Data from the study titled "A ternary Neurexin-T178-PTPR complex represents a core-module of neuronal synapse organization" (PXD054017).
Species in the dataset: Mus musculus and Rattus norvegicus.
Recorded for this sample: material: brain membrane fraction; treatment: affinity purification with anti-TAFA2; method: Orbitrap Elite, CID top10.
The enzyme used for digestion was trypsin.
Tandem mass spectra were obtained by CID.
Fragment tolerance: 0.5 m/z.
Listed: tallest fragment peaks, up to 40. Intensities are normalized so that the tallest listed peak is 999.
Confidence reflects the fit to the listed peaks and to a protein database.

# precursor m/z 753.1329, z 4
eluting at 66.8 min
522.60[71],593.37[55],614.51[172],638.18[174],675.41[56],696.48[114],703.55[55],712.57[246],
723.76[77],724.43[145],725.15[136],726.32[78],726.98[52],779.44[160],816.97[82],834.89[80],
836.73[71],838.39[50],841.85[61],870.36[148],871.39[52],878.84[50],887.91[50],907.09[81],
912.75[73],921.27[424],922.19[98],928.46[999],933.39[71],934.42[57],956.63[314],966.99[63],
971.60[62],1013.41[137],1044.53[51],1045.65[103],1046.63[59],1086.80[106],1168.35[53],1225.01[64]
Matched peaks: 928.46: y23^3, 921.27: y16^2, 956.63: y17^2, 638.18: y17^3, 614.51: y16^3, 779.44: y20^3, 870.36: y22^3, 724.43: b19^3, 1013.41: y18^2, 1086.80: y19^2, 816.97: y21^3, 1225.01: y21^2, 675.41: b5, 703.55: y11^2, 1168.35: y20^2, 838.39: b6
Hits:
* VQC(pam)C(cam)LYFIAPSGHGLKPLDIEFM(ox)KR (80%)
Observed mass: 3008.502 Da